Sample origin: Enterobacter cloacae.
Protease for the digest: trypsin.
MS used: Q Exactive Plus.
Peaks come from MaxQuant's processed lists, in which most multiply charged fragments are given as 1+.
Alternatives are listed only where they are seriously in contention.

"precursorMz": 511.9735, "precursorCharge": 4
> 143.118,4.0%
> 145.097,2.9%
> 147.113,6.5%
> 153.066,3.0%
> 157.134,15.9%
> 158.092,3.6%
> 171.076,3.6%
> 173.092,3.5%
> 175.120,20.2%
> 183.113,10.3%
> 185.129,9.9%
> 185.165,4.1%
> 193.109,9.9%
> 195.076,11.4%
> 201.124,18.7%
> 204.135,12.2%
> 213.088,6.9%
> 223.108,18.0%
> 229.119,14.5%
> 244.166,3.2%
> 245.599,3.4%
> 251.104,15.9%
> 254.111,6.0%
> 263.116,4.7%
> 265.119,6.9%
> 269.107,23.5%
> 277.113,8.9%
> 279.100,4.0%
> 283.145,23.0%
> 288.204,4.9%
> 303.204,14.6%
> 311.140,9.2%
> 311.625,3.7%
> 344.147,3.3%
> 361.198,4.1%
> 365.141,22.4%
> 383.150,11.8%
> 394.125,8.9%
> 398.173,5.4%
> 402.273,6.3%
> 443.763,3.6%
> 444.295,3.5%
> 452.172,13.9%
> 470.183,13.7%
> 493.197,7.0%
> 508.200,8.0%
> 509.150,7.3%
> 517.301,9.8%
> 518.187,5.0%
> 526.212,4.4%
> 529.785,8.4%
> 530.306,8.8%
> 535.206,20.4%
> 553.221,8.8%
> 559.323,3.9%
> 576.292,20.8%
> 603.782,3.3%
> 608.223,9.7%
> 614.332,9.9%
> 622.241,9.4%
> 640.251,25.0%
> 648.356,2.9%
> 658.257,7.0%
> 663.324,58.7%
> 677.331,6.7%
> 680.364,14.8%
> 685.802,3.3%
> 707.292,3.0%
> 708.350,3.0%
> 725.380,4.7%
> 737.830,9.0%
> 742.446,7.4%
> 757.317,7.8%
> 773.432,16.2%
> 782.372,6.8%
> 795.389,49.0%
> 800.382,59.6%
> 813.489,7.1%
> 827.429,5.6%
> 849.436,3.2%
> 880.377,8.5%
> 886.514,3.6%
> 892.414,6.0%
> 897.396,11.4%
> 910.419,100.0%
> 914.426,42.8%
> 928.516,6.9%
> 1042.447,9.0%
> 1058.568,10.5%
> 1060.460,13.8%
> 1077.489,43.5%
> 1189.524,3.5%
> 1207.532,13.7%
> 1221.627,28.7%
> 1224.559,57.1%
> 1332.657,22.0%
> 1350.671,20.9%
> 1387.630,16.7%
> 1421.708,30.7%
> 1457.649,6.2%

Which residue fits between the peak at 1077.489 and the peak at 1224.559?
Difference 147.070, in line with phenylalanine (F) (residue mass 147.068).

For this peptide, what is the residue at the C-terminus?
Arginine, i.e. R.

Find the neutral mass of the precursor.
M = (m/z − 1.00728) × 4 = 2043.865 Da.

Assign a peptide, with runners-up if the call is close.
HMNSTSYFYNHSSQWR [very high]

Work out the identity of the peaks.
175.120 → y1
361.198 → y2
576.292 → y4
663.324 → y5
800.382 → y6
914.426 → y7
1077.489 → y8
1224.559 → y9
1387.630 → y10
737.830 → y11^2+
269.107 → b2
383.150 → b3
470.183 → b4
658.257 → b6
158.092 → y1-17
782.372 → y6-18
897.396 → y7-17
1060.460 → y8-17
1207.532 → y9-17
603.782 → y9-18^2+
685.802 → y10-17^2+
880.377 → y14-17^2+
365.141 → b3-18
452.172 → b4-18
553.221 → b5-18
277.113 → b5-18^2+
640.251 → b6-18
223.108 → int. SY-28
251.104 → int. SY
283.145 → int. YF-28
311.140 → int. YF
398.173 → int. SYF

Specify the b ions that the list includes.
b2, b3, b4 and b6.

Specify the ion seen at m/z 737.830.
mz=737.830; ion=y11^2+; description=the last 11 residues (SYFYNHSSQWR), charge 2+

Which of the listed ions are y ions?
y1, y2, y4, y5, y6, y7, y8, y9, y10 and y11.